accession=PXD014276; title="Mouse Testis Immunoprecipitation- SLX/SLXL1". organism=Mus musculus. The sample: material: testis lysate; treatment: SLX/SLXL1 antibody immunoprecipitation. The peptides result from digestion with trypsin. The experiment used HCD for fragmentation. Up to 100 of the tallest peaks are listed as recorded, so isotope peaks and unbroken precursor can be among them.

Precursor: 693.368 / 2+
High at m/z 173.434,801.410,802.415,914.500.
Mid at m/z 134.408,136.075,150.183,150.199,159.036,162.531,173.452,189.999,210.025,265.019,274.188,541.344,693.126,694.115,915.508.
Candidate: IDGSVLPTEAEVR
Conf.: highly likely, 90%
Other contenders: none
Modifications: none
Chemical formula: C59H100N16O22
Monoisotopic mass: 1384.7198 Da
Share of listed intensity explained: 37%
Bond coverage: 3 of 12
Protein: Centrosomal protein of 104 kDa (Cep104, Q80V31)
Protein positions: 670-682
Organism: Mus musculus
Ions assigned: y7 at 801.410, y7+i at 802.415, y8 at 914.500, y8+i at 915.508, y2 at 274.188